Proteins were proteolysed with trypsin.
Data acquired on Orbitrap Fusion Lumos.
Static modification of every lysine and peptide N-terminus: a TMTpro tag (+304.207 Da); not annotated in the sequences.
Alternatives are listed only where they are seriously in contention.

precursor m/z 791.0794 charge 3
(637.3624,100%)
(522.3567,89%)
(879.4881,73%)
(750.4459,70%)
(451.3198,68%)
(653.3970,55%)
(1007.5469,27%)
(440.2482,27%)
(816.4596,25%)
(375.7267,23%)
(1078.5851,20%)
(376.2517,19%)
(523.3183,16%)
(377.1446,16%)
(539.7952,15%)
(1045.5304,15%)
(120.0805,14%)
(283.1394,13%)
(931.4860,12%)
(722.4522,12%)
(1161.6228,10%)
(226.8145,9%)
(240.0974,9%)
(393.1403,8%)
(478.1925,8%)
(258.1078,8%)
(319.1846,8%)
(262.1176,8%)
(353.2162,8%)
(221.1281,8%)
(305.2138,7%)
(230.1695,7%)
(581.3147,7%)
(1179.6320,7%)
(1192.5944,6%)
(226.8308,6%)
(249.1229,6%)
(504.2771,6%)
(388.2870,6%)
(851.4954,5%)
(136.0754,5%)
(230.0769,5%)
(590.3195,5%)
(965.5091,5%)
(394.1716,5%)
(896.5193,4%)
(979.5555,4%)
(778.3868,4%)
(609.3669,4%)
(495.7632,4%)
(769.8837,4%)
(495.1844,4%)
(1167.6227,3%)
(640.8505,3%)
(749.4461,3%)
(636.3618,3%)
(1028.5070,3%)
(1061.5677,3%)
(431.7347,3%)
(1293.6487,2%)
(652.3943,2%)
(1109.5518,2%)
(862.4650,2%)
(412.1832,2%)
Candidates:
1. AFNIEQATFNDYMAK, secure
Mods: only the fixed ones
Molecular formula: C95[13C]14H165N21[15N]4O31S
Explained intensity: 80%
Bonds covered: 14 of 14
Residues whose order the peaks leave open: none
Peaks accounted for: 451.32 -> y1; 522.36 -> y2; 653.40 -> y3; 816.46 -> y4; 931.49 -> y5; 1045.53 -> y6; 1192.59 -> y7; 1293.65 -> y8; 376.25 -> b1; 523.32 -> b2; 637.36 -> b3; 750.45 -> b4; 879.49 -> b5; 1007.55 -> b6; 1078.59 -> b7; 1179.63 -> b8; 1028.51 -> y6-NH3; 862.47 -> b5-NH3; 1061.57 -> b7-NH3; 1161.62 -> b8-H2O; 609.37 -> a3; 722.45 -> a4; 851.50 -> a5; 979.56 -> a6; 221.13 -> internal-TF-CO; 230.08 -> internal-ND; 240.10 -> internal-EQ-H2O; 249.12 -> internal-TF; 258.11 -> internal-EQ; 262.12 -> internal-FN; 377.14 -> internal-FND; 393.14 -> internal-NDY; 478.19 -> internal-TFND; 120.08 -> immonium F; 136.08 -> immonium Y; 305.21 -> tag ion